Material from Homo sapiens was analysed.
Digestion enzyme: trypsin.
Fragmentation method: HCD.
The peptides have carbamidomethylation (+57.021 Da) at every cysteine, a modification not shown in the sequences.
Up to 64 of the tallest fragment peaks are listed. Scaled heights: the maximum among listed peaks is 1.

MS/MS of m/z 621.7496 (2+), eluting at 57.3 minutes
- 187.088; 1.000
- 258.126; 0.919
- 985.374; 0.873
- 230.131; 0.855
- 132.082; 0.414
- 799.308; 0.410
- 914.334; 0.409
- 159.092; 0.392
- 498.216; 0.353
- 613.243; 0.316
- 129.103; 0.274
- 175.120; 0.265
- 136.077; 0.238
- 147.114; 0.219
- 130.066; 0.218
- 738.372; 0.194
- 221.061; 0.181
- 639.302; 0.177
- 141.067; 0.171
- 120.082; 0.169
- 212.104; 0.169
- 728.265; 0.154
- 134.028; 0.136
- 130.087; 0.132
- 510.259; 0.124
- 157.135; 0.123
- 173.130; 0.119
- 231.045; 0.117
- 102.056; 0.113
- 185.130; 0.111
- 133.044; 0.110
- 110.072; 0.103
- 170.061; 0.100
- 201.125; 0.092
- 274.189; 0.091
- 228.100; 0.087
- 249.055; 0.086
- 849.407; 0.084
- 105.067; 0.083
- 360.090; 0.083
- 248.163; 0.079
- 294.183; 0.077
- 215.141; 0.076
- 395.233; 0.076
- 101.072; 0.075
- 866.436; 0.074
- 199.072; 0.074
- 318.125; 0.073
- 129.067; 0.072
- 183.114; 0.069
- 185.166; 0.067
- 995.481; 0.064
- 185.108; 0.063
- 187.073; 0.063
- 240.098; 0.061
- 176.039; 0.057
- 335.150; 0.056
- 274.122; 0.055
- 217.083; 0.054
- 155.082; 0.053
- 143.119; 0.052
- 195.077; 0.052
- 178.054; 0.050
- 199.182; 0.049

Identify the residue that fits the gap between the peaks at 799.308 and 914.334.
Subtraction gives 115.026, which matches the residue mass of aspartate (D) (115.027).

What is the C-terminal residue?
R, that is, arginine.

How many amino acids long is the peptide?
Its length is 10 residues.

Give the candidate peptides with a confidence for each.
AWADADN[Deamidated]YCR
Confidence in the match: 99%

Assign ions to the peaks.
C(cam) immonium = 133.044, Y immonium = 136.077, W immonium = 159.092, y(1) = 175.120, int(AD) = 187.073, a(2) = 230.131, b(2) = 258.126, y(2)-NH3 = 318.125, y(2) = 335.150, y(3) = 498.216, y(4) = 613.243, y(5) = 728.265, y(6) = 799.308, y(7) = 914.334, y(8) = 985.374

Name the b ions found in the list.
b2.

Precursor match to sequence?
We calculate m/z 621.7458, so the error is +6.0 ppm.

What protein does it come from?
Asialoglycoprotein receptor 1 (ASGR1, P07306), residues 174 to 183.

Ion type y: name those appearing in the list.
y1, y2, y3, y4, y5, y6, y7 and y8.